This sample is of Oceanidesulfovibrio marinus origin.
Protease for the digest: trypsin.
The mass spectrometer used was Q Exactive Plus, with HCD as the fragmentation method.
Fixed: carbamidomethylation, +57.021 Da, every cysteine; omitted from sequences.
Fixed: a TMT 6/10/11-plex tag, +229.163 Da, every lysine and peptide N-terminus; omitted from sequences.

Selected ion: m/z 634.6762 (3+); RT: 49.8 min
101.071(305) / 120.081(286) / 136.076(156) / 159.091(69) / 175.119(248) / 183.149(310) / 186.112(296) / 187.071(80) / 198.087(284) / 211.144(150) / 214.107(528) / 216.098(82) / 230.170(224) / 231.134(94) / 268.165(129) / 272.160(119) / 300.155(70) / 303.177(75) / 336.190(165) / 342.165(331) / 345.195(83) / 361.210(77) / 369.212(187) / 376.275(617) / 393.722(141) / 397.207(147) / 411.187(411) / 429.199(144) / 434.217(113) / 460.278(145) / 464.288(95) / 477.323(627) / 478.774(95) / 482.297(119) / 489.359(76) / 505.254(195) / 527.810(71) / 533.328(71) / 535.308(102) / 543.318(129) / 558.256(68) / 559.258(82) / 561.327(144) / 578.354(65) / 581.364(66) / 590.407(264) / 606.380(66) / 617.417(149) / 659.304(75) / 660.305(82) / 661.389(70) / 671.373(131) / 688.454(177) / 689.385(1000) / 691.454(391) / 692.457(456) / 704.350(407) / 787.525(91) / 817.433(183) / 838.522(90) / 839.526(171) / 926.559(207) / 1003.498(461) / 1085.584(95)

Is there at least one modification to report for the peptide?
No reportable modification.

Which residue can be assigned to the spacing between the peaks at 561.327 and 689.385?
They sit 128.058 apart, and that matches glutamine (Q) (residue mass 128.059).

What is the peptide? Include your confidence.
MVTQPLGELAQAMQR (prob. 99%)

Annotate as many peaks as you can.
b4 at 689.385, y9 at 1003.498, y6 at 704.350, immonium Q at 101.071, y1 at 175.119, whole tag at 230.170, y4 at 505.254, y7 at 817.433, internal PLGE at 397.207, b2 at 460.278, b3 at 561.327, b4-H2O at 671.373, b3-H2O at 543.318, internal PLG at 268.165, y3 at 434.217, b8 at 1085.584, b1 at 361.210, y2 at 303.177, a3 at 533.328, internal LGE at 300.155, a4 at 661.389

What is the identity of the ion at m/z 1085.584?
The identity of the m/z 1085.584 peak is b8: the first 8 residues (MVTQPLGE), charge 1+.

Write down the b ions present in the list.
b1, b2, b3, b4 and b8.

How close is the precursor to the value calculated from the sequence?
The calculated value is m/z 634.6761, and the resulting error is +0.1 ppm.